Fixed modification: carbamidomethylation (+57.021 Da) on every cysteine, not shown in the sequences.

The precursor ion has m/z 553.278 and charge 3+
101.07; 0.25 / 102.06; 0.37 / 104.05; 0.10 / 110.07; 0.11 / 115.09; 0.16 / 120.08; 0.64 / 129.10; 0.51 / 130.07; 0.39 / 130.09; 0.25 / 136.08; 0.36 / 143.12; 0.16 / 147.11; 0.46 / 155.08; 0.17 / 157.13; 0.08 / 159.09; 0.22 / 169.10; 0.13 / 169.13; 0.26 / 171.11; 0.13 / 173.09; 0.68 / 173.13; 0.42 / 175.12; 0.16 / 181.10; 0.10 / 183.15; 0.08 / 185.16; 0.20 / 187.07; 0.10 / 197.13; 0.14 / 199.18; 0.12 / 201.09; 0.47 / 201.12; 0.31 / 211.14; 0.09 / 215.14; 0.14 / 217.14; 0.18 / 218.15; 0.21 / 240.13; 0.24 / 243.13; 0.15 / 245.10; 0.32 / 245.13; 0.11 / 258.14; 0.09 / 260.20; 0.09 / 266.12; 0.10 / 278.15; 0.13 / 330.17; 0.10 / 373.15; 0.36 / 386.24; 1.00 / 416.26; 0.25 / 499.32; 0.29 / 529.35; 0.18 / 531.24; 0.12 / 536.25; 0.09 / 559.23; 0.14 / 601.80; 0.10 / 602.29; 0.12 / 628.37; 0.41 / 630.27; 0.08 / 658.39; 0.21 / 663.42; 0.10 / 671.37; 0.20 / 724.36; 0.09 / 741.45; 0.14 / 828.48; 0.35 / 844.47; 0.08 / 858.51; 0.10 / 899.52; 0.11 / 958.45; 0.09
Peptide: AEPM(ox)QWASLELPAAK
Assignment confidence: high
Modifications: oxidation on M4
Chemical formula: C74H116N18O23S
From protein: Cysteine and histidine-rich domain-containing protein 1 (CHORDC1, Q9UHD1)
Location: 307-321
Organism: Homo sapiens
Neutral mass: 1656.812 Da
Annotated peaks: 101.07 [immonium Q]; 102.06 [immonium E]; 104.05 [immonium M]; 129.10 [y1-H2O]; 130.09 [y1-NH3]; 147.11 [y1]; 159.09 [immonium W]; 173.09 [a2]; 201.09 [b2]; 201.12 [y2-NH3]; 218.15 [y2]; 240.13 [int. PAA]; 330.17 [int. SLE]; 373.15 [int. PM(ox)Q]; 386.24 [y4]; 499.32 [y5]; 559.23 [int. PM(ox)QW]; 628.37 [y6]; 630.27 [int. PM(ox)QWA]; 741.45 [y7]; 828.48 [y8]; 899.52 [y9]

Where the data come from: The sample under study is from Homo sapiens. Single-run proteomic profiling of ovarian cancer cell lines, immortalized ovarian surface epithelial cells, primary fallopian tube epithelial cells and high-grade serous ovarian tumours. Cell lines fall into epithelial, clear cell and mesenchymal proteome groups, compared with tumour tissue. The sample: material: cell line; strain: TYKNUCP. Protease: trypsin. Fragment ions were generated by HCD.